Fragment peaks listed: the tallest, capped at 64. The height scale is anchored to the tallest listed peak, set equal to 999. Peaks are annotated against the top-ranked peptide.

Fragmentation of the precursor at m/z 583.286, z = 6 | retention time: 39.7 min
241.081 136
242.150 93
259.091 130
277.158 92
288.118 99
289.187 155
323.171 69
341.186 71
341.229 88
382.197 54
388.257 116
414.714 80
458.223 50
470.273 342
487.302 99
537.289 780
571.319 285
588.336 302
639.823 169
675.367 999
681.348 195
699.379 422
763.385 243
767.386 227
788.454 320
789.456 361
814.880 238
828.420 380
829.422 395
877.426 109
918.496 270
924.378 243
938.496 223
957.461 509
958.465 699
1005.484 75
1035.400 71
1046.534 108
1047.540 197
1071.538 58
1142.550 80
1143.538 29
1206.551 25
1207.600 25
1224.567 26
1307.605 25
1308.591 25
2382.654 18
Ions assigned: {"internal SEA": 288.118, "y6 2+": 382.197, "y4": 537.289, "b11 2+": 639.823, "b12-H2O 2+": 681.348, "y6": 763.385, "b14-H2O 2+": 767.386, "y14 2+": 814.880, "y7": 877.426, "y8": 1005.484, "y9": 1142.550, "b10": 1207.600}
Likeliest peptide: ILTKPDSHWEATATVSEADNSVHQNPEPQHR
ID confidence: high
PTMs: none
Calculated mass: 3493.6611 Da
Bond coverage: 8 of 30
Protein: Inactive histone-lysine N-methyltransferase 2E (Kmt2e, Q3UG20)
Protein's organism: Mus musculus
Stretches of unproven order: I1-E10, T12-E17, A18-V22, P26-E27, P28-R31

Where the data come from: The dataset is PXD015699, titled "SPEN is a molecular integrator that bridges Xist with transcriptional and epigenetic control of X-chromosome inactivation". Sampled organism(s): Mus musculus. Sample details: material: nuclear extract; extract: GFP-trap immunoprecipitate. Digestion enzyme: trypsin. Which instrument and fragmentation? Q Exactive HF-X and HCD.